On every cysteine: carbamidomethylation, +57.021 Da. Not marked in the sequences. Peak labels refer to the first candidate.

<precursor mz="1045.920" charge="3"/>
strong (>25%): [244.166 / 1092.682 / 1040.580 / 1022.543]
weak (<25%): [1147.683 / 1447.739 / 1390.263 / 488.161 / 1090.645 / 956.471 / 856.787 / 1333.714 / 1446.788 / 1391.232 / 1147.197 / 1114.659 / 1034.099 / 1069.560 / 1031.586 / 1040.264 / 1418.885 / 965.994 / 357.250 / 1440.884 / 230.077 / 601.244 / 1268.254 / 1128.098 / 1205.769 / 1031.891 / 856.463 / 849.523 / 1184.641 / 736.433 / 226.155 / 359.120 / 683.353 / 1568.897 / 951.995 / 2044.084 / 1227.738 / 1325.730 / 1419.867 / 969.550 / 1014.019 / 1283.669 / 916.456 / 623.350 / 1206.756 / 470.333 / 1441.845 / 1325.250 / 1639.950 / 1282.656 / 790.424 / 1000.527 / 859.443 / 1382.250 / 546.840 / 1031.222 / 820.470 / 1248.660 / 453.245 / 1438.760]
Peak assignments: -
Peptide matches: unidentified
Precursor neutral mass: 3134.738 Da

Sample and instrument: Taxonomy: Homo sapiens. Sample conditions: material: cells; extract: anti-Flag immunoprecipitation. Cleaved with trypsin. Fragmentation: HCD; instrument: Q Exactive HF.